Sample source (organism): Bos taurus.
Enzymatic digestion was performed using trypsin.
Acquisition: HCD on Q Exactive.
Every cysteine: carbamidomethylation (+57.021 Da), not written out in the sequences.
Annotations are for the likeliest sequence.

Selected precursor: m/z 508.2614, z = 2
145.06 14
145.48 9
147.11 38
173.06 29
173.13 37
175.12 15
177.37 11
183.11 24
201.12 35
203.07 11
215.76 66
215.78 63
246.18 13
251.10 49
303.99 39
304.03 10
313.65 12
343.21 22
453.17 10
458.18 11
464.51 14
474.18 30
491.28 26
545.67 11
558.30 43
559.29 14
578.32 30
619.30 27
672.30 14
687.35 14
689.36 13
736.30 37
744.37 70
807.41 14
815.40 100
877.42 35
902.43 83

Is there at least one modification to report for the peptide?
No modifications to list.

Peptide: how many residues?
Its length is 10 residues.

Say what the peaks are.
815.40 y8, 902.43 y9, 744.37 y7, 558.30 y5, 173.13 a2, 201.12 b2, 183.11 b2-H2O, 343.21 y3, 175.12 y1, 687.35 y6

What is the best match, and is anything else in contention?
- ISAGESQPAR, 99%

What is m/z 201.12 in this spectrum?
The peak at m/z 201.12 comes from b2, that is, the first 2 residues (IS), charge 1+.

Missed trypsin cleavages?
No site was missed.

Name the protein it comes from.
Proline rich coiled-coil 2C (PRRC2C, G3X6B2), residues 918 to 927.